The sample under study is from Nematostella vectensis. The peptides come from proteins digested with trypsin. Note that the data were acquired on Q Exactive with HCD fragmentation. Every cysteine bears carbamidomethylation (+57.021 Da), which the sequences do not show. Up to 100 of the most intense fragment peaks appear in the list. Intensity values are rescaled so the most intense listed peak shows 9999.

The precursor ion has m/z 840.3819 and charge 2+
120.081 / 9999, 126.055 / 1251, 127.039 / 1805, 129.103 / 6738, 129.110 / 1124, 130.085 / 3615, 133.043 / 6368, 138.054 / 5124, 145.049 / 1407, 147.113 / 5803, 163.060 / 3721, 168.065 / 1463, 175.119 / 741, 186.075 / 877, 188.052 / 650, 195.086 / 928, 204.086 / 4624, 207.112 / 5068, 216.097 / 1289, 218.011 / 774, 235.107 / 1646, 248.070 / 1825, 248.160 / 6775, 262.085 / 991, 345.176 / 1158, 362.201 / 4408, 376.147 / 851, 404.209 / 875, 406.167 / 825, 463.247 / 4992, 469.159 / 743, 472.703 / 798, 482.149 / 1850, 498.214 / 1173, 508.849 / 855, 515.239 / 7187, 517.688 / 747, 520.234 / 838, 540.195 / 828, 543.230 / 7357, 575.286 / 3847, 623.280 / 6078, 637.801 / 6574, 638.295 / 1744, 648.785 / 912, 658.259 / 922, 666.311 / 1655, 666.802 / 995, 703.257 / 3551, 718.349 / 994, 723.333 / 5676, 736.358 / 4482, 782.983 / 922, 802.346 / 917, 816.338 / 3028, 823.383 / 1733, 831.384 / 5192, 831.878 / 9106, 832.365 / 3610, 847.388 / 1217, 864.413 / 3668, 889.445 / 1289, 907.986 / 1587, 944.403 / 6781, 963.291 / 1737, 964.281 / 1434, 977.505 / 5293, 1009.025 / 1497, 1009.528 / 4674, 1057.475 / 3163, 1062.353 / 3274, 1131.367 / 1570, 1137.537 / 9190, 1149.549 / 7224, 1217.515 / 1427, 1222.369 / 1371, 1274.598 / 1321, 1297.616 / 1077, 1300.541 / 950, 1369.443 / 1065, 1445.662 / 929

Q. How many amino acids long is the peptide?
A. 14 residues in total.

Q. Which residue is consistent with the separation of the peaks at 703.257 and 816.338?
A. For a gap of 113.081, the match is leucine or isoleucine (L/I), with residue mass 113.084.

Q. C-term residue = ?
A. K, lysine.

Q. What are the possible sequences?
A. SFNGHCLQLCTNTK
Probability: 0.99
Could also be: none

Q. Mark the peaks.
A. 120.08 F immonium; 129.10 y1-18; 130.09 y1-17; 133.04 C(cam) immonium; 147.11 y1; 195.09 GH internal; 207.11 a2; 216.10 TN internal; 235.11 b2; 248.16 y2; 262.09 CT internal; 345.18 y3-17; 362.20 y3; 406.17 b4; 463.25 y4; 469.16 NGHC internal; 472.70 b8(2+); 520.23 b9-18(2+); 543.23 b5; 623.28 y5; 637.80 y10(2+); 666.31 y11(2+); 703.26 b6; 718.35 y6-18; 723.33 y12(2+); 736.36 y6; 816.34 b7; 831.38 p-18(2+); 831.88 p-17(2+); 847.39 y7-17; 864.41 y7; 944.40 b8; 977.51 y8; 1057.48 b9; 1137.54 y9; 1217.52 b10; 1274.60 y10; 1300.54 b11-18; 1445.66 y12

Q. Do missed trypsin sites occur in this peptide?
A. There are none.

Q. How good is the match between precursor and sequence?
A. The m/z calculates to 840.3851, so the error is -3.8 ppm.

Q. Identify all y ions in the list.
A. y1, y2, y3, y4, y5, y6, y7, y8, y9, y10, y11 and y12.